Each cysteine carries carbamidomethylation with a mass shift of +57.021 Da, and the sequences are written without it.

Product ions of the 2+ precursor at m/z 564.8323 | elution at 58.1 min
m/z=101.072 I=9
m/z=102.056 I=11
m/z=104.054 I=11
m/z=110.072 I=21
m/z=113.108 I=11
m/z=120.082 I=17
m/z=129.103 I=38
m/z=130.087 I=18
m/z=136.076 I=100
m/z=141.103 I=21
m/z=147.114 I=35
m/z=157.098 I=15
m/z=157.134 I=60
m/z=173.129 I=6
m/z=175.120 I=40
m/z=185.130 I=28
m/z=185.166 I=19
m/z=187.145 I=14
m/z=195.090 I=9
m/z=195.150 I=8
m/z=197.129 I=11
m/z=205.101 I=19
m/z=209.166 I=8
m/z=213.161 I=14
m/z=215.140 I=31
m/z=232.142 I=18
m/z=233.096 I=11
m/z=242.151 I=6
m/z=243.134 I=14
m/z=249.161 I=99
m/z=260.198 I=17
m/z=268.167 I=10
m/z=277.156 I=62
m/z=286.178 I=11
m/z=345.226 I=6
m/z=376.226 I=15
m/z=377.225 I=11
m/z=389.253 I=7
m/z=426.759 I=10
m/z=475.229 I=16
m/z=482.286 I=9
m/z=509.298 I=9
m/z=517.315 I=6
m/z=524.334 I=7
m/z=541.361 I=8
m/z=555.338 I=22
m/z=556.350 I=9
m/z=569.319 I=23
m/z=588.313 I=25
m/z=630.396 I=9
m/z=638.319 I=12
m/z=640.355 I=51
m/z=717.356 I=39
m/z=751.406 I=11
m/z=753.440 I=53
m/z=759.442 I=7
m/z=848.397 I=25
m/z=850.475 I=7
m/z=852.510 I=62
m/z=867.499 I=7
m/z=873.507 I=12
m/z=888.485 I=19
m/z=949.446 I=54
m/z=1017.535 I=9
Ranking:
- YIVLASHLGR, confident, 99%
Mods: none; Elemental formula: C52H85N15O13; Calculated monoisotopic mass: 1127.6451 Da; Matched intensity: 51%; Backbone bonds with an ion: 8 of 9; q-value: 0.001; Precursor neutral mass: 1127.650 Da; Order not shown by the fragments: Y1-I2
Ion assignments: imm H 110.072; imm Y 136.076; int. LA-CO 157.134; y1 175.120; int. LA 185.130; int. IV-CO 185.166; int. IV 213.161; y2 232.142; a2 249.161; b2 277.156; y3 345.226; b3 376.226; y7 2+ 377.225; y8 2+ 426.759; y4 482.286; y5 569.319; y6 640.355; y7 753.440; y8 852.510

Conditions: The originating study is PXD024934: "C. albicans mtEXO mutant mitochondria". The sample was obtained from Candida albicans. Conditions of this sample: material: isolated mitochondria; extract: FASP trypsin digest. Digested with trypsin. Data were collected with HCD fragmentation on LTQ Orbitrap Elite.